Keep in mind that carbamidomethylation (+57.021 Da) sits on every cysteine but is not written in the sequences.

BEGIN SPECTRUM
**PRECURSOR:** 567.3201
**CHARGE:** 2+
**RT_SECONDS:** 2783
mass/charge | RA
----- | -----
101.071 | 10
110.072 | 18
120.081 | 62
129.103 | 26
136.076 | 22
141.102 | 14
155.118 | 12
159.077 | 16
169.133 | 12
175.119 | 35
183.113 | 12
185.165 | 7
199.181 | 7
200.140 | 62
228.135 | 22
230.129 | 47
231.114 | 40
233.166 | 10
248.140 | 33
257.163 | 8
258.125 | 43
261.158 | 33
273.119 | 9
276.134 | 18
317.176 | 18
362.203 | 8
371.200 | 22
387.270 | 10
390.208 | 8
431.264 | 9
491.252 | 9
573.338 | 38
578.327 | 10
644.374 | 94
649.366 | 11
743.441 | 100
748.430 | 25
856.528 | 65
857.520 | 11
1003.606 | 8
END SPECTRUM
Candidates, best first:
1. SANLGIFIGNK - 0.99
PTMs: none; Theoretical neutral mass: 1132.6241 Da; Bond coverage: 6 of 10; Order taken from the database: S1-A2, G5-I6, I8-G9, N10-K11
Explained peaks:
  120.081 F immonium
  261.158 y2
  129.103 y1-H2O
  748.430 y7
  159.077 b2
  578.327 y5
  273.119 b3
  431.264 y4
Probably co-isolated: QFIVAGEIVR (2+, m/z 566.33): y1 175.119, b2 276.134, y3 387.270, y5 573.338, y6 644.374, y7 743.441, y8 856.528

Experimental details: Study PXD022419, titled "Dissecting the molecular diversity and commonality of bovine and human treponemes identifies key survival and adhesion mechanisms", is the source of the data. Sample conditions: organism: Treponema pedis; material: cell pellet. Protease: trypsin. Mass spectrometer: Q Exactive.